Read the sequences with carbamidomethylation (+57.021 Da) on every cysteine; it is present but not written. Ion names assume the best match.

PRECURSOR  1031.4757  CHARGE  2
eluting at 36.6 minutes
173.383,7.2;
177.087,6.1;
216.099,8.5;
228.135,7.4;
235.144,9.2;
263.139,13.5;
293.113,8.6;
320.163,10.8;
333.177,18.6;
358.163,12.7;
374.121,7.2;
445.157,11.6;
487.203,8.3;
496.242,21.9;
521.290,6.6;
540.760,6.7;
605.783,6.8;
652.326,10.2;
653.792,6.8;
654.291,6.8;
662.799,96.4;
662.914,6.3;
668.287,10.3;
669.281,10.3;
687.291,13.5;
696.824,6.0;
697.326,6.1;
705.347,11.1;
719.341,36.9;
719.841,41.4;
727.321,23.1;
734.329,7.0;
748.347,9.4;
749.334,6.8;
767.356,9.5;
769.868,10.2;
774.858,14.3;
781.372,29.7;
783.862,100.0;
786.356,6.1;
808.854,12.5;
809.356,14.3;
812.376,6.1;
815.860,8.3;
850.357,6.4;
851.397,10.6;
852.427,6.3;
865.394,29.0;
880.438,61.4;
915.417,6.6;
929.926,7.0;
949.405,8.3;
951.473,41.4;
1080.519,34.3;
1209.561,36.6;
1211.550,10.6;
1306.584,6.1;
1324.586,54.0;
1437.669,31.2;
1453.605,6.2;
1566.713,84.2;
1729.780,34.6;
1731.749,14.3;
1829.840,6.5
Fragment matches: 177.087 y2, 216.099 y3-H2O, 228.135 internal VGA, 235.144 internal YV-CO, 263.139 internal YV, 293.113 internal EY, 320.163 internal YVG, 333.177 y4, 358.163 internal EDL, 374.121 internal EED, 445.157 internal AEED, 487.203 internal EEDL, 496.242 y5, 521.290 b5, 540.760 b10 2+, 652.326 b6, 653.792 b12-H2O 2+, 654.291 b12-NH3 2+, 662.799 b12 2+, 719.341 b13 2+, 719.841 b13 2+ iso1, 774.858 b14-H2O 2+, 781.372 b7, 783.862 b14 2+, 865.394 b15 2+, 880.438 b8, 951.473 b9, 1080.519 b10, 1209.561 b11, 1306.584 b12-H2O, 1324.586 b12, 1437.669 b13, 1566.713 b14, 1729.780 b15
Ranked matches:
1. IAAHQMEVAEEDLEYVGAS [99%]
Mods: none
Chemical formula: C88H136N22O33S
Calculated monoisotopic mass: 2060.9361 Da
Share of listed intensity explained: 77%
Backbone bonds with an ion: 12 of 18
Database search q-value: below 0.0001
Protein: Carbon monoxide dehydrogenase large chain (cutL1, A0A0D8FW69)
Protein's organism: Ferrimicrobium acidiphilum
Neutral mass: 2060.937 Da
Cleavage: one end was not made by the enzyme

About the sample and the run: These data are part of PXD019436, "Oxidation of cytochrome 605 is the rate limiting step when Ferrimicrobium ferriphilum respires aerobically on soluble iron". The sample comes from Ferrimicrobium acidiphilum DSM 19497. Protease used: trypsin. These are HCD spectra acquired on Orbitrap Fusion.